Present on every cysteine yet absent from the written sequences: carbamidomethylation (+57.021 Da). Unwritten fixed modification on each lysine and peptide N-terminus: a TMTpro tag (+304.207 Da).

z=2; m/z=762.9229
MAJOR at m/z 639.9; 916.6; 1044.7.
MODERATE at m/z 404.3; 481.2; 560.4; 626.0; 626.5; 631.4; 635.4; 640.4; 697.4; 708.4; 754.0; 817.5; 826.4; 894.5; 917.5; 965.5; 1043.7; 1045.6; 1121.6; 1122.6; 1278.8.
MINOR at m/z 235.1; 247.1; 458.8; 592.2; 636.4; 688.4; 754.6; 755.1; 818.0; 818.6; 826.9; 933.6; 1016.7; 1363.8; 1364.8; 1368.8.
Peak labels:
ion	m/z
y2	247.1
b1	404.3
y4	481.2
b3	560.4
y5-NH3	592.2
b4	631.4
b9^2+	639.9
y6	708.4
parent-H2O^2+	754.0
b5	817.5
y7	894.5
b6	916.6
b6 isotope	917.5
y8	965.5
a7	1016.7
b7	1044.7
b7 isotope	1045.6
y10	1121.6
y10 isotope	1122.6
b9	1278.8
Candidate: VGVAWVQPHPM
Estimated confidence: 99%
PTMs: only the fixed ones | Monoisotopic mass: 1523.8243 Da | Precursor mass error: +4.5 ppm | Explained intensity: 74% | Bond coverage: 7 of 10 | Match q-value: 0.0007 | Observed mass: 1523.831 Da | Cleavage: one end was not made by the enzyme | Order taken from the database: G2-V3, P8-H9, P10-M11

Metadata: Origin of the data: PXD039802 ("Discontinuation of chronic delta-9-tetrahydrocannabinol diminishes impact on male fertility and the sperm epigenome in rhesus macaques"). The sample derives from Macaca mulatta. Conditions of this sample: run type: fraction series; material: seminal fluid; mixed conditions: pre-THC, moderate THC, heavy THC and post-discontinuation samples plus pooled reference. Digest: trypsin. The instrument in this experiment was Orbitrap Fusion. Fragment masses are of low resolution, good to about 0.5 m/z.